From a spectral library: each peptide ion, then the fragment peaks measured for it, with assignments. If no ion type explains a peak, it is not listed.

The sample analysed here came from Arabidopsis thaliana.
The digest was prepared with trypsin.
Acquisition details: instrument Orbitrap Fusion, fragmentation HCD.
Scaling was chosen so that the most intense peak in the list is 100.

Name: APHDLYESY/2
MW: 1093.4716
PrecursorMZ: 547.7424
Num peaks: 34
84.044 5 E-H2O immonium
86.096 7 L/I immonium
102.055 11 E immonium
110.071 22 H immonium
136.076 77 Y immonium
141.102 2 a2
182.081 100 y1
199.071 3 int(ES-H2O)
207.124 3 int(PH-CO)
217.081 2 int(ES)
235.119 10 int(PH)
251.102 9 y2-H2O
253.093 14 int(HD)
265.119 2 int(YE-CO)
269.113 55 y2
288.145 6 b3-H2O
293.114 3 int(YE)
306.155 5 b3
350.145 15 int(PHD)
366.177 9 int(HDL)
380.147 2 y3-H2O
403.171 2 b4-H2O
421.183 10 b4
463.228 7 int(PHDL)
506.269 5 a5
516.253 2 b5-H2O
529.237 7 int(HDLY)
534.264 14 b5
539.225 5 precursor-NH3++
626.289 4 int(PHDLY)
697.326 11 b6
826.365 6 b7
895.386 2 b8-H2O
913.402 2 b8
Certainty: very strong

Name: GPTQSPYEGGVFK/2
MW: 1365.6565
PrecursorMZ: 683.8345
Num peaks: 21
101.071 8 Q immonium
120.081 9 F immonium
127.086 33 a2
129.101 8 y1-H2O
136.075 8 Y immonium
147.112 11 y1
155.081 22 b2
238.119 17 b3-H2O
256.129 14 b3
294.181 14 y2
367.162 8 b4-NH3
384.188 9 b4
471.219 9 b5
507.292 24 y5
547.263 9 y10-H2O++
603.278 13 int(PYEGGV)
799.399 15 y7
896.453 100 y8
983.484 74 y9
1111.544 10 y10
1212.585 22 y11
Certainty: very strong

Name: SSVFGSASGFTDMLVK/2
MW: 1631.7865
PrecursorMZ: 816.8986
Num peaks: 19
120.081 83 F immonium
129.102 9 y1-H2O
147.075 9 a2
147.113 16 y1
175.071 18 b2
246.183 14 y2
256.129 100 b3-H2O
274.140 25 b3
292.130 16 int(FGS)
348.122 9 int(TDM)
359.266 14 y3
490.304 18 y4
706.379 15 y6
910.472 27 y8
911.471 31 y8 M+1
997.504 26 y9
1068.547 43 y10
1195.572 9 y12-NH3
1212.585 27 y12
Certainty: very strong

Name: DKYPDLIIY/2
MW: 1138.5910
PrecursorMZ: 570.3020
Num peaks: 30
84.082 3 K-NH3 immonium
86.097 100 L/I immonium
136.078 22 Y immonium
182.084 41 y1
199.183 5 int(LI-CO)
213.090 5 int(PD)
226.122 4 b2-H2O
227.179 3 int(LI)
244.133 5 b2
295.170 28 y2
326.177 17 int(PDL)
342.207 1 int(DLI)
366.686 1 b6++
376.158 3 int(YPD)
389.188 3 b3-H2O
407.200 10 b3
439.262 13 int(PDLI)
489.243 5 int(YPDL)
552.351 3 int(PDLII)
601.270 2 b5-H2O
619.283 8 b5
704.375 4 a6
714.358 7 b6-H2O
732.369 39 b6
817.459 10 a7
827.444 12 b7-H2O
828.433 3 b7-NH3
845.456 51 b7
940.526 2 b8-H2O
958.541 6 b8
Certainty: very strong